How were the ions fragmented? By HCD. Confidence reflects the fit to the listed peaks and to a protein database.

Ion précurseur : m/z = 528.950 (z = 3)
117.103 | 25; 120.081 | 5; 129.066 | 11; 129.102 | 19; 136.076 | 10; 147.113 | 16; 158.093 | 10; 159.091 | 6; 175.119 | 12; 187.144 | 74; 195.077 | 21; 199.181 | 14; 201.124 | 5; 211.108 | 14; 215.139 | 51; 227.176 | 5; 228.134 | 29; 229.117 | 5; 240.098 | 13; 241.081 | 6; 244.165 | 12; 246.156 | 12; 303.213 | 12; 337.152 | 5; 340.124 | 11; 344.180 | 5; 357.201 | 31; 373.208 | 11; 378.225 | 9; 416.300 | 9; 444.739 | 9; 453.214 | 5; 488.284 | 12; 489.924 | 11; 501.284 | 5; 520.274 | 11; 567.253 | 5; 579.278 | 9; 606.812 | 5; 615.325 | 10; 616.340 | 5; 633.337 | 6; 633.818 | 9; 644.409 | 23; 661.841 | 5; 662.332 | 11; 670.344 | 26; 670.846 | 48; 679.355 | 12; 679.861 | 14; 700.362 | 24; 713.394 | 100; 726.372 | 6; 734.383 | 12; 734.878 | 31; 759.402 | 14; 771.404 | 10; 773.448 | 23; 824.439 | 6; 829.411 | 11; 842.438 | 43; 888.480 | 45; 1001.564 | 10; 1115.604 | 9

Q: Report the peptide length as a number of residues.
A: Peptide length = 13 residues.

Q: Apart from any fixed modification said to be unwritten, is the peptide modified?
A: None.

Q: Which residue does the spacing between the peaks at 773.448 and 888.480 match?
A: A difference of 115.032 is observed; it matches aspartate (D), residue mass 115.027.

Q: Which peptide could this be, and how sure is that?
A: VQQNNLDEDLIRK (confidence 99%)

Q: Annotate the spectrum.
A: y11-NH3++ 670.846; y7 888.480; y12-NH3++ 734.878; b2 228.134; y11-H2O++ 670.344; y5 644.409; y6 773.448; y1-H2O 129.102; y1 147.113; b2-NH3 211.108; y11++ 13C 679.861; y11++ 679.355; y12-H2O++ 734.383; y2 303.213; y8 1001.564; y10++ 615.325; y9 1115.604; y7++ 444.739; y6-H2O++ 378.225; y3 416.300; y10-NH3++ 606.812; y8++ 501.284; b4-NH3 453.214; b5-NH3 567.253

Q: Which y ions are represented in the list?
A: y1, y2, y3, y5, y6, y7, y8, y9, y10 and y11.

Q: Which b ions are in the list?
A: b2.